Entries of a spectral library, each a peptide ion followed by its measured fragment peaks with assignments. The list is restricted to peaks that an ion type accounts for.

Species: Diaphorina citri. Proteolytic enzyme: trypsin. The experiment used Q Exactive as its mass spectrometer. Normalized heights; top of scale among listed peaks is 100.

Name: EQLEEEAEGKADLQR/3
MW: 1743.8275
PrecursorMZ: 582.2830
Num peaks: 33
173.091 12 internal-EA-CO
175.119 57 y1+
186.123 28 internal-GK
200.139 20 internal-KA
201.087 22 internal-EA
215.139 31 internal-LE-CO
231.097 17 internal-EE-CO
240.097 100 b2-H2O+
241.081 44 b2-NH3+
243.133 46 internal-LE
258.107 34 b2+
259.091 24 internal-EE
353.181 33 b3-H2O+
372.177 13 internal-LEE
394.227 25 y7++
416.261 55 y3+
494.262 33 y9++
531.289 26 y4+
549.778 11 y10-H2O++
550.283 15 y10-H2O++ iso1
558.781 43 y10++
602.324 49 y5+
614.303 18 y11-H2O++
623.305 49 y11++
678.822 22 y12-H2O++
679.326 27 y12-H2O++ iso1
687.827 60 y12++
730.421 20 y6+
744.366 48 y13++
787.441 73 y7+
916.483 32 y8+
987.521 27 y9+
1116.566 12 y10+
Est. probability: 0.99

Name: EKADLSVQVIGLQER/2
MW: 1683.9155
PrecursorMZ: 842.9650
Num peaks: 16
175.118 22 y1+
200.139 47 internal-KA
228.135 14 internal-VQ
240.134 39 b2-H2O+
602.324 48 y5+
715.401 56 y6+
814.464 26 y7+
833.958 48 prec-H2O++
834.437 17 prec-NH3++
925.519 20 y8-NH3+
942.536 61 y8+
970.534 19 b9+
1041.605 56 y9+
1128.635 100 y10+
1356.730 22 y12+
1427.786 46 y13+
Est. probability: 0.99

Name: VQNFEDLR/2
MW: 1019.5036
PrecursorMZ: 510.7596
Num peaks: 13
72.081 100 Imm-V
84.045 12 Imm-E-H2O
86.097 35 Imm-L/I
120.081 36 Imm-F
158.092 9 y1-NH3+
175.119 24 y1+
211.107 15 b2-NH3+
228.134 23 b2+
288.203 61 y2+
403.226 8 y3+
532.268 8 y4+
776.359 10 y6-NH3+
793.381 23 y6+
Est. probability: 0.99

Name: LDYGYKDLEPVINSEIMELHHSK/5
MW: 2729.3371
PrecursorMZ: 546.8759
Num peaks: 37
189.087 39 internal-SE-CO
197.128 38 internal-PV
201.123 92 a2+
202.082 51 internal-NS
217.082 52 internal-SE
225.098 27 internal-HS
227.102 27 internal-EP
228.135 25 internal-IN
229.117 97 b2+
233.095 32 internal-ME-CO
234.145 49 y2+
261.091 32 internal-ME
275.124 29 internal-HH
313.114 30 internal-NSE-H2O
331.125 38 internal-NSE
353.192 30 y3-H2O+
371.204 76 y3+
441.217 40 y7++
497.761 55 y8++
508.263 66 y4+
549.259 31 b9++
596.795 28 y10-H2O++
597.787 38 b10++
598.290 48 b10++ iso1
605.796 33 y10++
621.343 54 y5+
654.307 30 y11-NH3++
662.819 71 y11++
710.856 27 y12-NH3++
740.348 35 b6+
750.390 72 y6+
855.389 28 b7+
863.427 32 y7-H2O+
881.421 92 y7+
968.464 61 b8+
994.507 39 y8+
1097.517 100 b9+
Est. probability: 0.99